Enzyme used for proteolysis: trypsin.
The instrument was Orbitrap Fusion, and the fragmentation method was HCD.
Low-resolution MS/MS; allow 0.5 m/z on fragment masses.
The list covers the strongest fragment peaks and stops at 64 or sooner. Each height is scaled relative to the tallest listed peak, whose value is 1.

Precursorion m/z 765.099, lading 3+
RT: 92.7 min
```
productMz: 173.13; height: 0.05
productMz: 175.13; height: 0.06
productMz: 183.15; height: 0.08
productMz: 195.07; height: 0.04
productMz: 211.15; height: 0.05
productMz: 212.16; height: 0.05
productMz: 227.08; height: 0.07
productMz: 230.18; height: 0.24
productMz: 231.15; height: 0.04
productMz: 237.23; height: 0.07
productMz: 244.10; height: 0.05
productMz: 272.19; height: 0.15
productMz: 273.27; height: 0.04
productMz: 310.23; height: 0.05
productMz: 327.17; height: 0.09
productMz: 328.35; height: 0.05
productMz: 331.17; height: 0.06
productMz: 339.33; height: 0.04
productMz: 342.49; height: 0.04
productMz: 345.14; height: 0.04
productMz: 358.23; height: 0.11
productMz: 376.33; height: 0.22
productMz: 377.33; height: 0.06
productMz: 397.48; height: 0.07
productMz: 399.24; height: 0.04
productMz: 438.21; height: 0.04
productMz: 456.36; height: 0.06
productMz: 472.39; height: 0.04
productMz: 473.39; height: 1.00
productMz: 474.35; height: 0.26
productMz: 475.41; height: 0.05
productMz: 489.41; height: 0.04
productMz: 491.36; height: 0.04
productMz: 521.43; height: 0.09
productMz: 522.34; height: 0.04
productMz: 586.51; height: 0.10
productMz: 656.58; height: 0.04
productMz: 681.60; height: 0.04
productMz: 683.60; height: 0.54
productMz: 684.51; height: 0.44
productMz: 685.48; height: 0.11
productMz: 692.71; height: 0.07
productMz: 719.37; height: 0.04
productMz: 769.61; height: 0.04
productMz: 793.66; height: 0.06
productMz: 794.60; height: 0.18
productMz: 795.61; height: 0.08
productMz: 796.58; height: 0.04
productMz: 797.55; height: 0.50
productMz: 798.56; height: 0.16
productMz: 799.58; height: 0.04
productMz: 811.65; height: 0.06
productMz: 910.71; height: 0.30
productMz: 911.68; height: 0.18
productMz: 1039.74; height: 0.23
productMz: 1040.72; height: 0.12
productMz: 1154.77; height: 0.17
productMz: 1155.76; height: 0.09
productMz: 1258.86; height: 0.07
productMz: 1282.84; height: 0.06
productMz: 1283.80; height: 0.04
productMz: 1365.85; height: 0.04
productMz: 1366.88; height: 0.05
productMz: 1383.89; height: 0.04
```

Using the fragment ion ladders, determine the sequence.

The 3+ precursor ion, m/z 765.099, has neutral mass 2292.275 Da.

The y series is read from the C-terminus and starts from water plus a proton (19.018):
y1 376.33: +357.31 = K(+229.16)
y2 473.39: +97.06 = P
y3 586.51: +113.12 = L/I
y4 683.60: +97.09 = P
y5 811.65: +128.05 = Q
y6 910.71: +99.06 = V
From the end of the y ladder to the whole peptide (MH+): 1382.57 = an unread stretch

From the N-terminus, the b series, with one proton (1.007) as its origin:
b1 358.23: +357.22 = Q with the terminal +229.16
b2 521.43: +163.20 = Y
b4 797.55: +276.12 = a gap that could be E + F, or E + M(+15.99), or L/I + Y
b6 1039.74: +242.19 = a gap that could be E + L/I, or N + Q
b7 1154.77: +115.03 = D
b8 1282.84: +128.07 = Q

b 1282.84 plus y 910.71 differs from the neutral mass plus two protons by 100.74 = T

Reading, N- to C-terminus: [TMT6plex]-QY<276.12><242.19>DQTVQPLPK[TMT6plex] (unresolved stretches are given as masses). L is written for L/I.

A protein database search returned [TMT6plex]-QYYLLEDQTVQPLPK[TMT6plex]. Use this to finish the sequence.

The gap of 276.12 is YL, calculated 276.147.
The gap of 242.19 is LE, calculated 242.127.
Whole peptide: calculated 2292.277 Da, measured 2292.275.

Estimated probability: 99%
What each peak is:
y4^2: 342.49
b1: 358.23
y1: 376.33
y1+i: 377.33
y2: 473.39
y2+i: 474.35
b2: 521.43
b2+i: 522.34
y3: 586.51
a3: 656.58
y4: 683.60
y5-H2O: 793.66
y5-NH3: 794.60
y5-NH3+i: 795.61
b4: 797.55
b4+i: 798.56
y5: 811.65
y6: 910.71
y6+i: 911.68
b6: 1039.74
b6+i: 1040.72
b7: 1154.77
b7+i: 1155.76
b8: 1282.84
b8+i: 1283.80